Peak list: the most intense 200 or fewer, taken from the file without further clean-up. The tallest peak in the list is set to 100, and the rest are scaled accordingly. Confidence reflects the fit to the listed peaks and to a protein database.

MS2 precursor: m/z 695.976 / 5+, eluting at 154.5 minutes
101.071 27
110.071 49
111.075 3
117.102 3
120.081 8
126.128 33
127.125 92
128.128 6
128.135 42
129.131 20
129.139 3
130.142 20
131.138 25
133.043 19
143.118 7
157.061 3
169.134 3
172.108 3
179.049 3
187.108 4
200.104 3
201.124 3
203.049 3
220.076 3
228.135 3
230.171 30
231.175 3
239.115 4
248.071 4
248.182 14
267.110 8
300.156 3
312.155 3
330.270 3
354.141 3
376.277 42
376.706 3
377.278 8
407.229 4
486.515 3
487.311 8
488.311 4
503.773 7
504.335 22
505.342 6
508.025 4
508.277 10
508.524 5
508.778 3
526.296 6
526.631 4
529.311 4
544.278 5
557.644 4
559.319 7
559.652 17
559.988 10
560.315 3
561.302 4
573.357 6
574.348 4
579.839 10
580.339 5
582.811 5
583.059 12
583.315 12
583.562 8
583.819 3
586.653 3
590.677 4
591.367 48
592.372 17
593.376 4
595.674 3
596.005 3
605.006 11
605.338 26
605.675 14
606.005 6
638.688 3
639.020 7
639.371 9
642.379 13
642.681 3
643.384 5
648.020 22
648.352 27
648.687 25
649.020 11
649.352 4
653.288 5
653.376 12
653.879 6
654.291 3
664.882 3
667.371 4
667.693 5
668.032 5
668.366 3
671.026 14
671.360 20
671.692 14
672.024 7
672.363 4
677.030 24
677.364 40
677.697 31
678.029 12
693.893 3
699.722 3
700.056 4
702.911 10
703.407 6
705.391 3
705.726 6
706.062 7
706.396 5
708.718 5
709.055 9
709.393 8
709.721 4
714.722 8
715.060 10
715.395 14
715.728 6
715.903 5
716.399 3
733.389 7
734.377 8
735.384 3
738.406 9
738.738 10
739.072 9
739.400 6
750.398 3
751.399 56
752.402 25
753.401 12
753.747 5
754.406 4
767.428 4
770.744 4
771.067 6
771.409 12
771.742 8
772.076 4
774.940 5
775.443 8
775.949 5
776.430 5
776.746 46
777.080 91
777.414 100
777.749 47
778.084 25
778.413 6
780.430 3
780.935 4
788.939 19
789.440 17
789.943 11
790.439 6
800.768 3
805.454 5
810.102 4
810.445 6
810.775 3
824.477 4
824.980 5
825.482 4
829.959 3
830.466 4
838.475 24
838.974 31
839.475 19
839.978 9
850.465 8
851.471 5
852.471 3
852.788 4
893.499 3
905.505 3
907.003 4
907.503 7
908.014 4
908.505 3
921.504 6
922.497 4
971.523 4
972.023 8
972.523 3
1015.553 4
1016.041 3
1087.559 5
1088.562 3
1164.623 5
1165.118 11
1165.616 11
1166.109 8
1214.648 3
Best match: [TMT6plex]-DRC[Carbamidomethyl]K[TMT6plex]PVNTFVHESLADVQAVC[Carbamidomethyl]SQK[TMT6plex] 99%
Intensity explained: 70%
Species: Bos taurus
Neutral mass: 3474.844 Da
Stretches of unproven order: D1-N7, T8-F9, V17-Q18
Interpreted peaks: [(101.071, "Q immonium"), (110.071, "H immonium"), (111.075, "H immonium+i"), (120.081, "F immonium"), (126.128, "reporter ion"), (127.125, "reporter ion"), (128.128, "reporter ion"), (128.135, "reporter ion"), (129.131, "reporter ion"), (129.139, "reporter ion"), (130.142, "reporter ion"), (131.138, "reporter ion"), (133.043, "C(cam) immonium"), (172.108, "int. QA-28"), (200.104, "int. QA"), (201.124, "int. SL"), (220.076, "int. C[Carbamidomethyl]S-28"), (228.135, "int. VQ"), (230.171, "cleaved tag"), (231.175, "cleaved tag+i"), (239.115, "int. HE-28"), (248.071, "int. C[Carbamidomethyl]S"), (267.110, "int. HE"), (300.156, "int. LAD"), (354.141, "int. HES"), (376.277, "y1"), (377.278, "y1+i"), (487.311, "y2-17"), (488.311, "y2-17+i"), (504.335, "y2"), (505.342, "y2+i"), (526.296, "b9^3"), (526.631, "b9^3+i"), (559.319, "b10^3"), (573.357, "y3-18"), (591.367, "y3"), (592.372, "y3+i"), (593.376, "y3+2i"), (605.006, "b11^3"), (648.020, "b12^3"), (648.352, "b12^3+i"), (648.687, "b12^3+2i"), (649.020, "b12^3+3i"), (664.882, "b7^2"), (677.030, "b13^3"), (677.364, "b13^3+i"), (677.697, "b13^3+2i"), (678.029, "b13^3+3i"), (714.722, "b14^3"), (715.060, "b14^3+i"), (715.395, "b14^3+2i"), (715.728, "b14^3+3i"), (733.389, "y4-18"), (734.377, "y4-17"), (735.384, "y4-17+i"), (738.406, "b15^3"), (738.738, "b15^3+i"), (739.072, "b15^3+2i"), (739.400, "b15^3+3i"), (751.399, "y4"), (752.402, "y4+i"), (753.401, "y4+2i"), (754.406, "y4+3i"), (776.746, "b16^3"), (777.080, "b16^3+i"), (777.414, "b16^3+2i"), (777.749, "b16^3+3i"), (780.430, "b9-17^2"), (780.935, "b9-17^2+i"), (788.939, "b9^2"), (789.440, "b9^2+i"), (789.943, "b9^2+2i"), (790.439, "b9^2+3i"), (829.959, "b10-17^2"), (830.466, "b10-17^2+i"), (838.475, "b10^2"), (838.974, "b10^2+i"), (839.475, "b10^2+2i"), (839.978, "b10^2+3i"), (850.465, "y5"), (851.471, "y5+i"), (852.471, "y5+2i"), (907.003, "b11^2"), (907.503, "b11^2+i"), (921.504, "y6"), (971.523, "b12^2"), (972.023, "b12^2+i"), (972.523, "b12^2+2i"), (1164.623, "b16^2"), (1165.118, "b16^2+i"), (1165.616, "b16^2+2i"), (1166.109, "b16^2+3i")]

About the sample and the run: Taxon: Mus musculus. Sample conditions: strain: C3H/10T1/2; material: cell lysate; extract: 4xS1m aptamer RNA pulldown, RNase A eluate. Proteolytic enzyme: trypsin. Mass spectrometer LTQ Orbitrap Elite, fragmentation HCD.